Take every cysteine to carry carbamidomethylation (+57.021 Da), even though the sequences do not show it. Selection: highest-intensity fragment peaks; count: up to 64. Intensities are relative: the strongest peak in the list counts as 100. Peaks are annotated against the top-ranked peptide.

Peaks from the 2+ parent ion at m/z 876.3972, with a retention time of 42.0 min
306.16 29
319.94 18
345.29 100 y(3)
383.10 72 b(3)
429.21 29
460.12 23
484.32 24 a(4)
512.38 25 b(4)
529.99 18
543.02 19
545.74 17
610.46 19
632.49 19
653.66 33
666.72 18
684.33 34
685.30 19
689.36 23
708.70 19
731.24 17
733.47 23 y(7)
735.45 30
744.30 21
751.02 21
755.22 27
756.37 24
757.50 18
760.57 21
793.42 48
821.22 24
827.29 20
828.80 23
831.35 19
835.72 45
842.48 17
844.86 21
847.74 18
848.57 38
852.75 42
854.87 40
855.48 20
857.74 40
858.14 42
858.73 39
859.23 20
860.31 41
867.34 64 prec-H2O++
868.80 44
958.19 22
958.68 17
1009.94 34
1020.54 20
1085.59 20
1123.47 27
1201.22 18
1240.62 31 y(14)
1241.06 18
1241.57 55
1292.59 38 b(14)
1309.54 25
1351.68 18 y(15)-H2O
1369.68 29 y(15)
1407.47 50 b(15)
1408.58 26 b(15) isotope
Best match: [Gln->pyro-Glu]-QRDEPGGAPAGGSEDGIR [0.90]
Mods: cyclisation to pyroglutamate on the N-terminus | Calculated monoisotopic mass: 1750.7871 Da | Bonds covered: 5 of 17 | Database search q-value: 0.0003 | Protein: NYN domain-containing protein (AB1Y20_013040, A0AB34IN28) | Location: 100-117 | Protein's organism: Prymnesium parvum | Measured neutral mass: 1750.780 Da

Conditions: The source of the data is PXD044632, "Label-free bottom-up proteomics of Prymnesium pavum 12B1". The sample was sourced from Prymnesium parvum. Conditions of this sample: strain: 12B1; material: lyophilized cell pellet; extract: tryptic peptides (urea/SDS lysate). For digestion, trypsin was used. The peptide ions were fragmented by CID; the mass spectrometer was Orbitrap Fusion. Fragment tolerance: 0.5 m/z.